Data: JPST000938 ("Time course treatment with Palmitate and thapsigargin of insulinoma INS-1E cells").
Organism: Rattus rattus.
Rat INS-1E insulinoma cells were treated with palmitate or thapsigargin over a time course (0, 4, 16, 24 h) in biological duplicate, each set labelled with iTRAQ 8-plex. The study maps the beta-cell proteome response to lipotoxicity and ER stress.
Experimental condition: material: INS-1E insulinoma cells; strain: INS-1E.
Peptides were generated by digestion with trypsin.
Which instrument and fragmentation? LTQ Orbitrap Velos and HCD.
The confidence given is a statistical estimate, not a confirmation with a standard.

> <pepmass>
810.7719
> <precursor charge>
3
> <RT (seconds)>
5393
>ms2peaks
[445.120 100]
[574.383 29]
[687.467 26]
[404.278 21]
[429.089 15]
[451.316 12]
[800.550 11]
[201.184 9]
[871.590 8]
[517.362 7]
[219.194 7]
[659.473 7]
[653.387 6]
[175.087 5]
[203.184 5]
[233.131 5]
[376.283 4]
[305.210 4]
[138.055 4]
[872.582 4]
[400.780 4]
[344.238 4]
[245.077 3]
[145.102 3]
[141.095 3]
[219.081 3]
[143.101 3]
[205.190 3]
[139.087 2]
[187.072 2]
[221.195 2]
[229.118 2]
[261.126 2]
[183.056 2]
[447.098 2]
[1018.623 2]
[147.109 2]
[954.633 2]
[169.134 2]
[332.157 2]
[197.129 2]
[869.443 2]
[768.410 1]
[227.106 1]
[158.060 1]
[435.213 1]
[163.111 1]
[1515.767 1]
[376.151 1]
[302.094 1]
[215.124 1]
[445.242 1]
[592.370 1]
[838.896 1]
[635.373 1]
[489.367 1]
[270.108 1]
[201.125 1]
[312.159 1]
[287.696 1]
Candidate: (itraq8)-VLGILAM(ox)IDEGETDW(ox)K(itraq8) (90%)
Elemental formula: C94[13C]14H176N24[15N]2O34S | Theoretical neutral mass: 2429.2973 Da | Precursor neutral mass: 2429.294 Da | Order not fixed by the main ion series: I8-T13
Fragment assignments: 302.09 int. DEG, 305.21 tag ion, 332.16 int. LAM(ox), 376.15 int. M(ox)ID, 376.28 a1+, 404.28 b1+, 445.24 int. ILAM(ox), 451.32 y1+, 489.37 a2+, 517.36 b2+, 574.38 b3+, 635.37 y2-H2O+, 653.39 y2+, 659.47 a4+, 687.47 b4+, 768.41 y3+, 800.55 b5+, 871.59 b6+, 872.58 b6+ isotope, 954.63 b7-CH4SO+, 1018.62 b7+